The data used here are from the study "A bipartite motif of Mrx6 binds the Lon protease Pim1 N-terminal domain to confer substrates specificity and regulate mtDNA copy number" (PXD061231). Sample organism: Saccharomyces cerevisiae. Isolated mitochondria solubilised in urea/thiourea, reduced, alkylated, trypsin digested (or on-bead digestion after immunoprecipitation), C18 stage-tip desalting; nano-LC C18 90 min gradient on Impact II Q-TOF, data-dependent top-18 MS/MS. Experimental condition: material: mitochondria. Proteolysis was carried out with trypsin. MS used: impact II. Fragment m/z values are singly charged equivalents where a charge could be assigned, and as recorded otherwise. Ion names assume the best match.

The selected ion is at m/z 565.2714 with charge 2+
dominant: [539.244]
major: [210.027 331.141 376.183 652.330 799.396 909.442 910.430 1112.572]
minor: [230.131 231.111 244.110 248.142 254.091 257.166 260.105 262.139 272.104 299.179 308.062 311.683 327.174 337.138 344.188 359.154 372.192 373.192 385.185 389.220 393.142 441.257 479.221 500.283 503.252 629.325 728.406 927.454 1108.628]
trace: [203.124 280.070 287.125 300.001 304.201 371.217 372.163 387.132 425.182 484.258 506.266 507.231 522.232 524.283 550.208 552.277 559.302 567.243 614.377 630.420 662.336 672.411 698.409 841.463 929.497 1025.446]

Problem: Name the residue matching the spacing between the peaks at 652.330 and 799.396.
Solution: The distance between the peaks is 147.066, which fits the residue mass of phenylalanine (F), 147.068.

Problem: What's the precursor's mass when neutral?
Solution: 1128.528 Da [(m/z − 1.00728) × 2].

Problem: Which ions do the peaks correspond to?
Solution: 262.139 is y2 +DK, 376.183 is y3 +N, 539.244 is y4 +Y, 652.330 is y5 +I, 799.396 is y6 +F, 927.454 is y7 +Q, 331.141 is b3 +AMQ, 359.154 is y3-NH3, 909.442 is y7-H2O, 910.430 is y7-NH3, 389.220 is int(QFI), 393.142 is int(YND), 552.277 is int(QFIY)

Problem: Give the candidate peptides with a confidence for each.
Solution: AMQFIYNDK, probability 99%

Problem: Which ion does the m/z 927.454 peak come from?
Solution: The m/z 927.454 peak is y7, meaning the last 7 residues (QFIYNDK), charge 1+.

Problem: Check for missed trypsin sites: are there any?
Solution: Count: 0.

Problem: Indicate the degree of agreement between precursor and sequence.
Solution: The calculated m/z is 565.2710, so the error is +0.8 ppm.

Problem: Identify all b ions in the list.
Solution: b3.